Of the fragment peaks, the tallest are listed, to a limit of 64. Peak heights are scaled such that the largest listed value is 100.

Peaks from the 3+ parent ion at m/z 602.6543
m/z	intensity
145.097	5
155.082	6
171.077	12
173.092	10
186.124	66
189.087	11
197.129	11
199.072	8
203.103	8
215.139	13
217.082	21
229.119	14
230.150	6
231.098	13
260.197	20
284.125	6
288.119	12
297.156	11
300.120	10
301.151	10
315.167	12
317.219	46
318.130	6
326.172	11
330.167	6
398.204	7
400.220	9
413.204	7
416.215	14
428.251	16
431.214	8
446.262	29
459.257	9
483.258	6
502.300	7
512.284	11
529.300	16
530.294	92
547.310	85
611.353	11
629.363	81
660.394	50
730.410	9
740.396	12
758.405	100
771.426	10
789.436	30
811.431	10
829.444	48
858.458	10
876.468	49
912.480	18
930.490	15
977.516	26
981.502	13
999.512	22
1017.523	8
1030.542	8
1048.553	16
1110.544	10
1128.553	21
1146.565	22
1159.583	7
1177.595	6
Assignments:
145.097  internal-TA-CO
155.082  internal-TA-H2O
171.077  internal-TS-H2O
173.092  internal-TA
186.124  internal-GK
189.087  internal-TS
197.129  internal-IT-H2O
199.072  internal-SE-H2O
203.103  internal-TT
215.139  internal-IT
217.082  internal-SE
229.119  internal-VE
230.150  b2
231.098  internal-TE
260.197  y2
288.119  internal-TEG
297.156  internal-EGK-H2O
300.120  internal-TSE-H2O
301.151  internal-TAGA
315.167  internal-EGK
317.219  y3
318.130  internal-TSE
330.167  internal-SEI
416.215  internal-TEGK
428.251  y4-H2O
431.214  internal-TSEI
446.262  y4
459.257  b5
502.300  a6
512.284  b6-H2O
529.300  y5-H2O
530.294  b6
547.310  y5
611.353  b7-H2O
629.363  b7
660.394  y6
730.410  a8
740.396  b8-H2O
758.405  b8
771.426  y7-H2O
789.436  y7
811.431  b9-H2O
829.444  b9
858.458  y8-H2O
876.468  y8
912.480  b10-H2O
930.490  b10
977.516  y9
999.512  b11-H2O
1017.523  b11
1030.542  y10-H2O
1048.553  y10
1128.553  b12-H2O
1146.565  b12
1159.583  y11-H2O
1177.595  y11
Possible identities: {"KTTAGAVEATSEITEGKL": "99%"}
Molecular formula: C76H132N20O30 | Theoretical neutral mass: 1804.9418 Da | Intensity explained: 95% | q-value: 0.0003 | Observed mass: 1804.941 Da | Order not fixed by the main ion series: K1-T2, T3-G5, K17-L18

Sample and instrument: The sample derives from Caenorhabditis elegans. Conditions of this sample: strain: syp-4::ha(ie29); gfp::cosa-1(meIs8); genotype: HA-tagged SYP-4, GFP-tagged COSA-1; material: meiotic nuclei from germline; time: young adult (48 hours after L1); medium: peptone-enriched nematode growth medium with E. coli OP50; treatment: bait: anti-HA antibody (SYP-4::HA); extract: anti-HA immunoprecipitation, in-gel digestion. Enzyme: chymotrypsin.